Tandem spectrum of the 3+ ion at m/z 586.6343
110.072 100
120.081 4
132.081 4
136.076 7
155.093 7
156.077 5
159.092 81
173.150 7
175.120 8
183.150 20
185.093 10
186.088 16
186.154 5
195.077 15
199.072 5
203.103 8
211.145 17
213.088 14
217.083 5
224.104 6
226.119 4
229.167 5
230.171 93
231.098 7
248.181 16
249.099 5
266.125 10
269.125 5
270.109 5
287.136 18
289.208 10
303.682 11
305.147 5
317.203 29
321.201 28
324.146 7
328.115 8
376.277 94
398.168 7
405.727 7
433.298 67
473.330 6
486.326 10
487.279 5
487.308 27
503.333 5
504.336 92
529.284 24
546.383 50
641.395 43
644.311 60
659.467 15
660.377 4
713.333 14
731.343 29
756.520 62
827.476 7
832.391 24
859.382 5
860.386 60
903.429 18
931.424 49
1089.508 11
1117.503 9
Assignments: 376.28 -> y1 +K[TMT6plex], 504.34 -> y2 +Q, 641.40 -> y3 +H, 321.20 -> y3^2, 827.48 -> y4 +W, 317.20 -> b1 +[TMT6plex]-S, 529.28 -> b3 +PN[Deamidated], 644.31 -> b4 +D, 731.34 -> b5 +S, 860.39 -> b6 +E, 931.42 -> b7 +A, 1117.50 -> b8 +W, 486.33 -> y2-H2O, 487.31 -> y2-NH3, 405.73 -> y4-NH3^2, 713.33 -> b5-H2O, 289.21 -> a1, 832.39 -> a6, 903.43 -> a7, 1089.51 -> a8, 185.09 -> int. PN[Deamidated]-CO, 199.07 -> int. SE-H2O, 213.09 -> int. PN[Deamidated], 217.08 -> int. SE, 266.13 -> int. HQ, 324.15 -> int. WH, 328.12 -> int. PN[Deamidated]D, 110.07 -> imm(H), 159.09 -> imm(W), 230.17 -> whole tag
Candidates:
  [TMT6plex]-SPN[Deamidated]DSEAWHQK[TMT6plex]	99%
Molecular formula: C71[13C]8H118N18[15N]2O25 | Calculated mass: 1756.8786 Da | Explained intensity: 69% | Backbone bonds with an ion: 9 of 10 | Source protein: Pre-B-cell leukemia transcription factor-interacting protein 1 (Pbxip1, Q3TVI8) | Species: Mus musculus | Neutral mass: 1756.881 Da | Residues the ladder does not order: P2-N3

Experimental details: Origin (species): Mus musculus. Sample details: strain: C57BL/6J; material: pancreatic islets.